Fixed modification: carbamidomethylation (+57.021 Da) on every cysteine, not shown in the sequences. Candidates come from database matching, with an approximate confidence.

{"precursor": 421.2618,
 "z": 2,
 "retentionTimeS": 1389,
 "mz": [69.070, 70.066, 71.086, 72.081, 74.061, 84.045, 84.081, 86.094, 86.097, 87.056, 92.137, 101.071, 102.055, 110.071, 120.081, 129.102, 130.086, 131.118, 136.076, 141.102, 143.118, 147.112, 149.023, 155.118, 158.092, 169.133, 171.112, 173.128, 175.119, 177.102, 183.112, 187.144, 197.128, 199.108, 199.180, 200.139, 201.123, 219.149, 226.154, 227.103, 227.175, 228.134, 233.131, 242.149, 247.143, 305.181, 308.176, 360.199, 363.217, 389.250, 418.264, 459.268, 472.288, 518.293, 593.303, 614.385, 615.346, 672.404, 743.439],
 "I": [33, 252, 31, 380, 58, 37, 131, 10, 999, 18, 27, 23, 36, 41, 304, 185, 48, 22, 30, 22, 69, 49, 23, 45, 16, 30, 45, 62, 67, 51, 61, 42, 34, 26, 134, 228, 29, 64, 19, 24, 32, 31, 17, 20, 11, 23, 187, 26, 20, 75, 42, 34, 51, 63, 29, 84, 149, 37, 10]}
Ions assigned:
147.112	y1 +K
305.181	y3 +GT
418.264	y4 +L
614.385	y6 +PV
228.134	b2 +NI
129.102	y1-H2O
130.086	y1-NH3
201.123	y4-NH3 2+
87.056	a1
200.139	a2
143.118	int LG-CO
169.133	int PV-CO
171.112	int LG
197.128	int PV
70.066	Imm-P
72.081	Imm-V
74.061	Imm-T
84.081	Imm-K-NH3
86.097	Imm-L/I
Candidates:
  NIPVLGTK, highly likely
Formula: C38H68N10O11
Error: +2.5 ppm
Matched intensity: 58%
Bond coverage: 4 of 7
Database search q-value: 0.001
From protein: HPr kinase/phosphorylase (hprK, C7G5E5)
Protein's organism: Roseburia intestinalis

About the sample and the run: Taxonomy: Roseburia intestinalis L1-82. Mid-exponential cultures; bead-beating lysis, TCA precipitation, SDS-PAGE cut into five slices, in-gel tryptic digestion, C18 ZipTip desalting; nanoLC-MS/MS on Q Exactive; MaxQuant label-free quantification. Sample conditions: strain: L1-82; genome: PRJNA30005; medium: YCFA with 0.5% glucose; time: mid-exponential phase. Peptides were produced with trypsin as the protease. Recorded with HCD fragmentation (instrument: Q Exactive).